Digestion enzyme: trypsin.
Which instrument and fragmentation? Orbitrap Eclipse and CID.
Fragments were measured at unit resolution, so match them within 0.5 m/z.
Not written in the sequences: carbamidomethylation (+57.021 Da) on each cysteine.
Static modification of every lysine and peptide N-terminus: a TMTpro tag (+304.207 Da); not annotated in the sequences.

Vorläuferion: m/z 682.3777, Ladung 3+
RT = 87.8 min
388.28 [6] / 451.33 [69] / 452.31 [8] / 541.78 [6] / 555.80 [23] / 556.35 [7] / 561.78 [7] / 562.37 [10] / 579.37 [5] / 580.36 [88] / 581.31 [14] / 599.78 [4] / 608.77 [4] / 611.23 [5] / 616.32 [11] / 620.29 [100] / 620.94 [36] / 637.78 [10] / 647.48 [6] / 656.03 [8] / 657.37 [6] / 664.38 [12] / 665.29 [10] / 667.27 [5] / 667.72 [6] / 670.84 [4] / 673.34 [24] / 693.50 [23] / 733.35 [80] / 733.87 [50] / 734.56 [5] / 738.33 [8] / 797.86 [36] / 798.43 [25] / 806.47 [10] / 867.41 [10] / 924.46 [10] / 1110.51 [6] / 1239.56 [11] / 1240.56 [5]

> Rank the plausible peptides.
QAYAEGWELLEK
ID confidence: 99%

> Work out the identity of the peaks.
451.33 (y1) | 452.31 (y1 13C) | 555.80 (b7++) | 561.78 (y6++) | 562.37 (y2-H2O) | 580.36 (y2) | 581.31 (y2 13C) | 611.23 (b8-H2O++) | 620.29 (b8++) | 667.27 (b3) | 667.72 (b9-H2O++) | 693.50 (y3) | 733.35 (b10++) | 738.33 (b4) | 797.86 (b11++) | 806.47 (y4) | 867.41 (b5) | 924.46 (b6) | 1110.51 (b7) | 1239.56 (b8) | 1240.56 (b8 13C)